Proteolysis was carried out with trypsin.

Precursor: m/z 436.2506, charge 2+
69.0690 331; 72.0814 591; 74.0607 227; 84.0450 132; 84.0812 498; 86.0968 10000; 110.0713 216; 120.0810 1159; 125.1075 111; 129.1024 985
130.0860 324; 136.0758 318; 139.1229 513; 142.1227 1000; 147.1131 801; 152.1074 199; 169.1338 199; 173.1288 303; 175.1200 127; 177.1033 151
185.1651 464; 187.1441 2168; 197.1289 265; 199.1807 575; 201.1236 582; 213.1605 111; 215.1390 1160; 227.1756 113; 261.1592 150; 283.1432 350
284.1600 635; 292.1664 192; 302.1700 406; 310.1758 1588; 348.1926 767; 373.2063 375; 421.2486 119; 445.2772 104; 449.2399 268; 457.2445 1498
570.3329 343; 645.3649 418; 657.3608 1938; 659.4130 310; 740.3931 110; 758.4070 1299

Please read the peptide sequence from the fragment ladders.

The 2+ precursor ion, m/z 436.2506, has neutral mass 870.487 Da.

The y series goes from the C-terminus, and its starting value is water plus a proton (19.018):
y1 147.1131: +128.0953 = K
y2 310.1758: +163.0627 = Y
y3 457.2445: +147.0687 = F
y4 570.3329: +113.0884 = L/I
y5 657.3608: +87.0279 = S
y6 758.4070: +101.0462 = T
Taking the last y ion from MH+ leaves 113.09 = L/I

b series, read from the N-terminus, starting from a proton (1.007):
b2 215.1390: +214.1317 = tentatively L/I + T, order unknown
b3 302.1700: +87.0310 = S

Result: ITSIFYK, 870.485 Da (calculated). The ladders do not distinguish L from I.

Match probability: 99%
Matched peaks:
ion	m/z
y_1+ +K	147.1131
y_2+ +Y	310.1758
y_3+ +F	457.2445
y_4+ +I	570.3329
y_5+ +S	657.3608
y_6+ +T	758.4070
b_2+ +IT	215.1390
b_3+ +S	302.1700
y_1-H2O+	129.1024
y_1-NH3+	130.0860
y_2-H2O+	292.1664
y_6-H2O+	740.3931
b_2-H2O+	197.1289
b_3-H2O+	284.1600
a_2+	187.1441
SI-CO internal	173.1288
SI internal	201.1236
IF internal	261.1592
SIF internal	348.1926
TSIF internal	449.2399
imm T	74.0607
imm K-NH3	84.0812
imm L/I	86.0968
imm F	120.0810
imm Y	136.0758